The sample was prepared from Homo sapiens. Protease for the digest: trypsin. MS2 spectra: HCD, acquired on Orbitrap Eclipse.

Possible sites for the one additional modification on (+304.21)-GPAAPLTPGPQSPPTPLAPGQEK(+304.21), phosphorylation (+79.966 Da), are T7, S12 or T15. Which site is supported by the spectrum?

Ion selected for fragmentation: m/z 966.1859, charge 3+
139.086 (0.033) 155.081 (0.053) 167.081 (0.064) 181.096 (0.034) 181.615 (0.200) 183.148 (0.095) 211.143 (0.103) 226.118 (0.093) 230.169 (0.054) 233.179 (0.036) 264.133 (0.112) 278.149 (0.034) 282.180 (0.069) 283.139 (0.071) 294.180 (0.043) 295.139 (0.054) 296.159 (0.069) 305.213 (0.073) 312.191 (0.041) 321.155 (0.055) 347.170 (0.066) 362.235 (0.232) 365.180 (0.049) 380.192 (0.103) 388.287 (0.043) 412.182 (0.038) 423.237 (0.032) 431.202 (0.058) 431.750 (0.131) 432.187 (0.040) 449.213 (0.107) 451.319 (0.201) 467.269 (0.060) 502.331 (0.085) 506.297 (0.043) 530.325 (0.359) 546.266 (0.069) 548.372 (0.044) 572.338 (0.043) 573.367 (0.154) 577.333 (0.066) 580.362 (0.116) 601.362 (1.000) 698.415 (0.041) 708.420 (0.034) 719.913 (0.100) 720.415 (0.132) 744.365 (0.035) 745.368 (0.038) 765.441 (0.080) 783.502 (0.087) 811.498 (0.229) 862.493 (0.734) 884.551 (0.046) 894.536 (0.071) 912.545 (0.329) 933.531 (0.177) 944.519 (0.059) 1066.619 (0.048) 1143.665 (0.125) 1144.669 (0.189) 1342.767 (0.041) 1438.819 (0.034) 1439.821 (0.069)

A fit to y11^2+ at 719.913 and y11 at 1438.819 is obtained with S12 and not with T15. Judged by b7 at 912.545 and b9 at 1066.619, the fit is to S12 and not to T7. The modified residue is S12: (+304.21)-GPAAPLTPGPQS(+79.97)PPTPLAPGQEK(+304.21).

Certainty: 98%
What each peak is: 451.32: y1 | 580.36: y2 | 708.42: y3 | 765.44: y4 | 862.49: y5 | 431.75: y5^2+ | 933.53: y6 | 467.27: y6^2+ | 1143.67: y8 | 572.34: y8^2+ | 1438.82: y11 | 719.91: y11^2+ | 362.24: b1 | 530.33: b3 | 601.36: b4 | 698.42: b5 | 811.50: b6 | 912.55: b7 | 1066.62: b9 | 423.24: y5-NH3^2+ | 894.54: b7-H2O | 502.33: a3 | 573.37: a4 | 783.50: a6 | 884.55: a7 | 155.08: internal-PG | 183.15: internal-PL-CO | 211.14: internal-PL | 226.12: internal-PQ | 278.15: internal-PPT-H2O | 282.18: internal-APL | 283.14: internal-GPQ | 294.18: internal-PLT-H2O | 296.16: internal-PPT | 312.19: internal-PLT | 380.19: internal-PGPQ | 412.18: internal-PGQE | 506.30: internal-PPTPL | 577.33: internal-PPTPLA | 305.21: tag ion | 720.42: y11^2+ isotope